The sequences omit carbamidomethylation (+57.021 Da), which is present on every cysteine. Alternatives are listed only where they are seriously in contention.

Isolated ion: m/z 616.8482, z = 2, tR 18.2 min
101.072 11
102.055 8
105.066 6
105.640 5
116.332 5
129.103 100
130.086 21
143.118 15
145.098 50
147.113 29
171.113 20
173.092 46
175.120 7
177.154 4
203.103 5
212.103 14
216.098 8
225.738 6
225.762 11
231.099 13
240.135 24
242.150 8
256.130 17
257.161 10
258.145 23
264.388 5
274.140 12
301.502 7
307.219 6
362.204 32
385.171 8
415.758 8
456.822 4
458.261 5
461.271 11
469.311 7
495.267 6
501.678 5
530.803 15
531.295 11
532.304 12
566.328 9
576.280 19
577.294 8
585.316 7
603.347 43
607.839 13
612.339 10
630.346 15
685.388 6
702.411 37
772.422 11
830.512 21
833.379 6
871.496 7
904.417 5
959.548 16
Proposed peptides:
* TATEKVAAVSQK (prob. 99%)
Modifications: none | Monoisotopic mass: 1231.6772 Da | Matched intensity: 79% | Backbone bonds with an ion: 10 of 11 | Measured neutral mass: 1231.682 Da | Order not shown by the fragments: S10-Q11
Peak assignments: 101.07 is Imm-Q, 102.06 is Imm-E, 129.10 is y1-H2O, 130.09 is y1-NH3, 143.12 is int(VA-CO), 145.10 is a2, 147.11 is y1, 171.11 is int(VA), 173.09 is b2, 203.10 is int(TE-CO), 216.10 is int(SQ), 231.10 is int(TE), 242.15 is int(VAA), 256.13 is b3-H2O, 257.16 is y2-H2O, 258.15 is y2-NH3, 274.14 is b3, 362.20 is y3, 385.17 is b4-H2O, 415.76 is y8²⁺, 458.26 is int(TEKV), 461.27 is y4, 530.80 is y10²⁺, 532.30 is y5, 566.33 is y11²⁺, 603.35 is y6, 607.84 is p-H2O²⁺, 612.34 is b6-H2O, 630.35 is b6, 685.39 is y7-NH3, 702.41 is y7, 772.42 is b8, 830.51 is y8, 871.50 is b9, 959.55 is y9

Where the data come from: Derived from Streptomyces peucetius subsp. caesius. Proteolytic enzyme: trypsin. Instrument: Q Exactive HF (fragmentation by HCD).